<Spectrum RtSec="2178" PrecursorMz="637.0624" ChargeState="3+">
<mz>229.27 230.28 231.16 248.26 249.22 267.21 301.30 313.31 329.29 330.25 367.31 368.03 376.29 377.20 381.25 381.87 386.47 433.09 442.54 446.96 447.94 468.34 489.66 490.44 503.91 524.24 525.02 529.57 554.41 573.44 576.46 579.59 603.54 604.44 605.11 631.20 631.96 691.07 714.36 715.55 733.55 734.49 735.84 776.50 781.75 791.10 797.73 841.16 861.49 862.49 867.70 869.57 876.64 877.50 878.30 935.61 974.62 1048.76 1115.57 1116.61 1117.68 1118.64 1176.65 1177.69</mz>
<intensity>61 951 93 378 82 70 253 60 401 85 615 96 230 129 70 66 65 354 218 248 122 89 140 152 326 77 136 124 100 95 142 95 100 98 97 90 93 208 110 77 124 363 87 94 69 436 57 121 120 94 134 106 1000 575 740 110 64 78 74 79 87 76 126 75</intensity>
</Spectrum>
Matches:
  (tmt)-VISGQFLSDK(tmt)K(tmt) (0.99)
Error: +0.0 ppm | Backbone bonds with an ion: 8 of 10 | Residues whose order the peaks leave open: G4-Q5, S8-D9
Peak labels: 301.30 [a1+], 329.29 [b1+], 367.31 [y2++], 376.29 [y1+], 468.34 [y4++], 525.02 [y5++], 631.20 [precursor-H2O+++], 691.07 [y8++], 714.36 [b5+], 733.55 [y2+], 734.49 [y9++], 791.10 [y10++], 861.49 [b6+], 935.61 [y4+], 974.62 [b7+], 1048.76 [y5+], 1176.65 [b9+], 1177.69 [b9+ M+1]

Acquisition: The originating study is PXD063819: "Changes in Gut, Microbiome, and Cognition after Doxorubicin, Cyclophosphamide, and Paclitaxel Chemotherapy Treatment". Taxonomy: Mus musculus. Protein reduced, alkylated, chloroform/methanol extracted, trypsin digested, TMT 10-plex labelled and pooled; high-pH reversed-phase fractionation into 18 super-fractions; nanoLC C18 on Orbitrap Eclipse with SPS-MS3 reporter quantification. Cleaved with trypsin. Spectrometer: Orbitrap Eclipse. Expect fragment mass errors of up to 0.5 m/z.